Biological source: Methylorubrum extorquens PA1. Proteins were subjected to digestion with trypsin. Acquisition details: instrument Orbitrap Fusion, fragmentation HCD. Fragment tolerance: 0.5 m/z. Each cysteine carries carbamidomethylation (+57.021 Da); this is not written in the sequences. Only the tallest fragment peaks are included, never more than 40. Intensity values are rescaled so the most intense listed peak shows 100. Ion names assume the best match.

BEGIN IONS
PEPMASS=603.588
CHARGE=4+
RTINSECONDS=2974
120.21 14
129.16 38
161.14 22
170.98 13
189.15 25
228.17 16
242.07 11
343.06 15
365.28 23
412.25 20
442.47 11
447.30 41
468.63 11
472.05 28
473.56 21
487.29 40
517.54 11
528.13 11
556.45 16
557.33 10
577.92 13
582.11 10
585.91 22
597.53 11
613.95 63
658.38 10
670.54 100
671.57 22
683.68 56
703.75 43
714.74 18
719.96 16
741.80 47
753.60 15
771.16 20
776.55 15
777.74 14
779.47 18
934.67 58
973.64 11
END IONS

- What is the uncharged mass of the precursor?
  2410.323 Da, from (m/z − 1.00728) × 4.

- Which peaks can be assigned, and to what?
  y4 487.29
y6 +PV 683.68
y10²⁺ 556.45
y11²⁺ +D 613.95
y12²⁺ +L 670.54
y12³⁺ 447.30
y13²⁺ +V 719.96
y14²⁺ +L 776.55
y19³⁺ 703.75
y20³⁺ +D 741.80
y21³⁺ +S 771.16
b2 +TS 189.15
b9 973.64
b13²⁺ 714.74
y2-H2O 228.17
a2 161.14

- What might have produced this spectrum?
  TSDLKPAM[Oxidation]LVLDQDGKPVKLAR (confidence 99%)

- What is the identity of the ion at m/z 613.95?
  That peak, m/z 613.95, is y11²⁺: the last 11 residues (DQDGKPVKLAR), charge 2+.

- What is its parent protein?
  DNA-directed RNA polymerase subunit beta' (rpoC, A9W8N9), residues 1074 to 1095.